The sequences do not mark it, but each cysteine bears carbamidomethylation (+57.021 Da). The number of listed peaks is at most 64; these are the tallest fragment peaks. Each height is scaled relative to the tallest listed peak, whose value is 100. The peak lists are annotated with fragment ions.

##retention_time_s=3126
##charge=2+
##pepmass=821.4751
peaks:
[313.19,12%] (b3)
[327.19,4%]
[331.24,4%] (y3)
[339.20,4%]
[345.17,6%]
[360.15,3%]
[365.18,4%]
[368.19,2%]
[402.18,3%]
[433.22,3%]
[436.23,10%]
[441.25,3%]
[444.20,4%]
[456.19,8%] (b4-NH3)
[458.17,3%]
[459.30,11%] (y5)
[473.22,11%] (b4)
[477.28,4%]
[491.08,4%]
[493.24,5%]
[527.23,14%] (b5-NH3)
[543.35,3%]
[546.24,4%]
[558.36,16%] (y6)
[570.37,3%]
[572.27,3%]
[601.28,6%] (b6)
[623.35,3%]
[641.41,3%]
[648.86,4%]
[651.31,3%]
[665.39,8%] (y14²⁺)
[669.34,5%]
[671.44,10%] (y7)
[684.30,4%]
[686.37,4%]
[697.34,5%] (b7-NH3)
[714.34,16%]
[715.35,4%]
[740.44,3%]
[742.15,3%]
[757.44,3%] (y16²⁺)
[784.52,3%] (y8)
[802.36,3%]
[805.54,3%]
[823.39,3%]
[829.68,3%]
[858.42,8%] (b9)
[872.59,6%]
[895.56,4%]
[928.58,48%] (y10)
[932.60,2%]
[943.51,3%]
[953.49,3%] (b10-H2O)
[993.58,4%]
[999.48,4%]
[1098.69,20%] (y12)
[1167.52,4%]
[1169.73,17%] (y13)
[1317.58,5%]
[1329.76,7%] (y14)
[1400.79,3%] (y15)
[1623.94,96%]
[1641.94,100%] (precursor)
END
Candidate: QLACAGIGSLLVGAALK
Estimated probability: 0.99
Mods: only the fixed ones
Elemental formula: C72H128N20O21S
Mass error: +4.4 ppm
Explained intensity: 55%
Cleavages seen: 12 of 16
Taxon: Flavobacterium johnsoniae

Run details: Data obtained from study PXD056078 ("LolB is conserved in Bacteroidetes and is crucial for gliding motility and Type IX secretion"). The biological material was derived from Flavobacterium johnsoniae. Enzymatic digestion was performed using trypsin. MS used: timsTOF Pro.